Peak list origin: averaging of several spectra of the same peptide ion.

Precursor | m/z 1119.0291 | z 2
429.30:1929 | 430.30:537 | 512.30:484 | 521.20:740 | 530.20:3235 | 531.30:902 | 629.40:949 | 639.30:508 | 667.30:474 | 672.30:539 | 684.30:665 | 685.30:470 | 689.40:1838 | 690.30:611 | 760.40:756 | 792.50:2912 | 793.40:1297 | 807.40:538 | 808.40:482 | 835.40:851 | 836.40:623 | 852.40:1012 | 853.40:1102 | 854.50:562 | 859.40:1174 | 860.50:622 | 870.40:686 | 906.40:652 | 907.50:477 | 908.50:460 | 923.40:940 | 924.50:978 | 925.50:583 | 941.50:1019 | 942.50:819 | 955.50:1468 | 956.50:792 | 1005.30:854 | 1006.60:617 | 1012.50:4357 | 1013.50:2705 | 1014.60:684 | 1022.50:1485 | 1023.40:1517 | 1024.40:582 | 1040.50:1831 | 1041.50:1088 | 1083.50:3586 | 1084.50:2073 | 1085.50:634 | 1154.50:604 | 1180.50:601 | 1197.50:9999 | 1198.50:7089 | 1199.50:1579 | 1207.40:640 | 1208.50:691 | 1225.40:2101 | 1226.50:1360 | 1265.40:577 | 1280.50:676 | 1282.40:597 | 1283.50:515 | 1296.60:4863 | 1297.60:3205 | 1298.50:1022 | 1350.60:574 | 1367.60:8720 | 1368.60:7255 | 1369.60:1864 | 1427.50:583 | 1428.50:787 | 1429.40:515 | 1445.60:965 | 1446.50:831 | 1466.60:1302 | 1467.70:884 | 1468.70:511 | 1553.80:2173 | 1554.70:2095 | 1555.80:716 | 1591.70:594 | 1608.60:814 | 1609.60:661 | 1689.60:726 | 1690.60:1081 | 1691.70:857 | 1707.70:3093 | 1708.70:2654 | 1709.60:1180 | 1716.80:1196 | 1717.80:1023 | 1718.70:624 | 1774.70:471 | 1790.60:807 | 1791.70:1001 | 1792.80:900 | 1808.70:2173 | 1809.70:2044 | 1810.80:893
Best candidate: DQNYYSVAVNAGYYVTPNAK (99%)
Modifications: none; Chemical formula: C101H145N25O33; Calculated mass: 2236.0437 Da; Bond coverage: 13 of 19; Protein: Protease 7 (ompT, P09169); Position in protein: 247-266; Taxon: Escherichia coli; Order not shown by the fragments: D1-Y4, P17-K20
Annotated peaks: 429.30 (y4), 430.30 (y4 isotope), 512.30 (y5-H2O), 521.20 (b4), 530.20 (y5), 531.30 (y5 isotope), 629.40 (y6), 667.30 (b5-NH3), 792.50 (y7), 793.40 (y7 isotope), 852.40 (b7-H2O), 853.40 (b7-NH3), 854.50 (b7-NH3 isotope), 859.40 (y16^2+), 870.40 (b7), 923.40 (b8-H2O), 955.50 (y8), 956.50 (y8 isotope), 1012.50 (y9), 1013.50 (y9 isotope), 1022.50 (b9-H2O), 1023.40 (b9-NH3), 1024.40 (b9-NH3 isotope), 1040.50 (b9), 1041.50 (b9 isotope), 1083.50 (y10), 1084.50 (y10 isotope), 1154.50 (b10), 1180.50 (y11-NH3), 1197.50 (y11), 1198.50 (y11 isotope), 1207.40 (b11-H2O), 1208.50 (b11-NH3), 1225.40 (b11), 1226.50 (b11 isotope), 1265.40 (b12-NH3), 1282.40 (b12), 1283.50 (b12 isotope), 1296.60 (y12), 1297.60 (y12 isotope), 1350.60 (y13-NH3), 1367.60 (y13), 1368.60 (y13 isotope), 1427.50 (b13-H2O), 1428.50 (b13-NH3), 1429.40 (b13-NH3 isotope), 1445.60 (b13), 1446.50 (b13 isotope), 1466.60 (y14), 1467.70 (y14 isotope), 1553.80 (y15), 1554.70 (y15 isotope), 1591.70 (b14-NH3), 1608.60 (b14), 1609.60 (b14 isotope), 1690.60 (b15-NH3), 1691.70 (b15-NH3 isotope), 1707.70 (b15), 1708.70 (b15 isotope), 1716.80 (y16), 1717.80 (y16 isotope), 1791.70 (b16-NH3), 1792.80 (b16-NH3 isotope), 1808.70 (b16), 1809.70 (b16 isotope)

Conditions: Sample source (organism): Escherichia coli. Fragmentation was done with CID. The fragment scans are low resolution (about ±0.5 m/z).